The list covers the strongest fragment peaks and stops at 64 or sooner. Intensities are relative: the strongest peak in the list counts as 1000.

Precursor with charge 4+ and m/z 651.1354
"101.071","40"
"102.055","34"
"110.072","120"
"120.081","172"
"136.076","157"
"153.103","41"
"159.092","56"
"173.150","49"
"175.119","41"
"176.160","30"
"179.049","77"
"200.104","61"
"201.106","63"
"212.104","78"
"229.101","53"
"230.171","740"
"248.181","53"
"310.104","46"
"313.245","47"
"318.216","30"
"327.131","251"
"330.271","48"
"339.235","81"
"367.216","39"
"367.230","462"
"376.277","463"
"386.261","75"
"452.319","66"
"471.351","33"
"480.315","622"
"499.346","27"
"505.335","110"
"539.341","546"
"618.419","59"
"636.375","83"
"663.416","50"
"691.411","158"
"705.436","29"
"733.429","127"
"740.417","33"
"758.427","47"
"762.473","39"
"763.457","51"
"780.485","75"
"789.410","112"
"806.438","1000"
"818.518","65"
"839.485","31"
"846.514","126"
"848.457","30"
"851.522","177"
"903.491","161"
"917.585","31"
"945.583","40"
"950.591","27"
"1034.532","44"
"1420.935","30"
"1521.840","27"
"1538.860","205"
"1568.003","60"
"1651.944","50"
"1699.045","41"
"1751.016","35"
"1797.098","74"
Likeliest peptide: [+229.1629]-HLPNDPMFK[+229.1629]LVAQLYK[+229.1629]
P(correct): 99%
PTMs: a TMT 6/10/11-plex tag on the N-terminus, a TMT 6/10/11-plex tag on K9 and a TMT 6/10/11-plex tag on K16
Formula: C114[13C]12H200N25[15N]3O28S
Precursor mass error: +0.1 ppm
Explained intensity: 87%
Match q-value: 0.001
Organism: Homo sapiens
Residues whose order the peaks leave open: P3-N4, Q13-L14
Fragment ions: 806.438 [b5], 230.171 [cleaved tag], 480.315 [b2], 539.341 [y2], 376.277 [y1], 367.230 [b1], 327.131 [int PND], 1538.860 [b9], 851.522 [y5], 120.081 [imm F], 903.491 [b6], 691.411 [b4], 136.076 [imm Y], 733.429 [int PMFK[+229.1629]], 846.514 [int PMFK[+229.1629]L], 110.072 [imm H], 789.410 [b5-NH3], 505.335 [int FK[+229.1629]], 636.375 [int MFK[+229.1629]], 339.235 [a1], 212.104 [int PN], 780.485 [y4], 452.319 [a2], 201.106 [int PM-CO], 200.104 [int AQ], 1568.003 [y9], 618.419 [int FK[+229.1629]L], 229.101 [int PM], 763.457 [y4-NH3], 663.416 [a4], 1651.944 [b10], 1034.532 [b7], 1699.045 [y10], 101.071 [imm Q], 945.583 [int PMFK[+229.1629]LV], 762.473 [y4-H2O], 1751.016 [b11], 471.351 [int K[+229.1629]L], 1420.935 [y8], 1521.840 [b9-NH3], 950.591 [y6]

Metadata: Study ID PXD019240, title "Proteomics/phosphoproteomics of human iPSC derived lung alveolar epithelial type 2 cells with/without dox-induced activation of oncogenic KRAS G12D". The analysed material came from Homo sapiens. Recorded for this sample: strain: iPSC line with NKX2-1 GFP and SFTPC tdTomato reporters; material: iPSC-derived alveolar epithelial type 2 cells; genotype: doxycycline-inducible KRAS G12D in AAVS1; extract: whole proteome; tmt mix: doxycycline vs vehicle. Protein cleavage by trypsin. Data acquired on Q Exactive HF-X. Fragment m/z values are singly charged equivalents where a charge could be assigned, and as recorded otherwise.